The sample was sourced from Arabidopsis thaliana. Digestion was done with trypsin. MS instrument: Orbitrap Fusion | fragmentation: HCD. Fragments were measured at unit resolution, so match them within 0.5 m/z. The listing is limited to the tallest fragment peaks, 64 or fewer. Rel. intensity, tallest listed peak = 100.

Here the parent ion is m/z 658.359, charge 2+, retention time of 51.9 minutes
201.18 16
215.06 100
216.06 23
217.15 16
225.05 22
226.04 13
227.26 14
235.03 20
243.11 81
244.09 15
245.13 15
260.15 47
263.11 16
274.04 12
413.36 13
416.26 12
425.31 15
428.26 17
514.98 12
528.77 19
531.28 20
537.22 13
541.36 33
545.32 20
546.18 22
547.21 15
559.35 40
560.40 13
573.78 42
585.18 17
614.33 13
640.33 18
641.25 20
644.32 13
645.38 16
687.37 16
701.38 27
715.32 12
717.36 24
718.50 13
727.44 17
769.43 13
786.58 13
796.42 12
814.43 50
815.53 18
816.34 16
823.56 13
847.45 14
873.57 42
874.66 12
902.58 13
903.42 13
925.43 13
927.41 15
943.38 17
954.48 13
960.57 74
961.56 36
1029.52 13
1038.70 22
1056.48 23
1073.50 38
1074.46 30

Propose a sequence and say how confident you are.
ELLSGEKEGLLQ
P(correct): 90%
Other candidates: EILSGEKEGLLQ (10%)

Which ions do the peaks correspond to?
  215.06 a2+
  243.11 b2+
  960.57 y9+
  260.15 y2+
  873.57 y8+
  559.35 y5+
  1073.50 y10+
  961.56 y9+ M+1
  1074.46 y10+ M+1
  1056.48 b10+
  225.05 b2-H2O+
  943.38 b9+
  687.37 y6+
  425.31 b4-H2O+
  560.40 y5+ M+1
  925.43 b9-H2O+
  874.66 y8+ M+1

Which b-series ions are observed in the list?
b2, b9 and b10.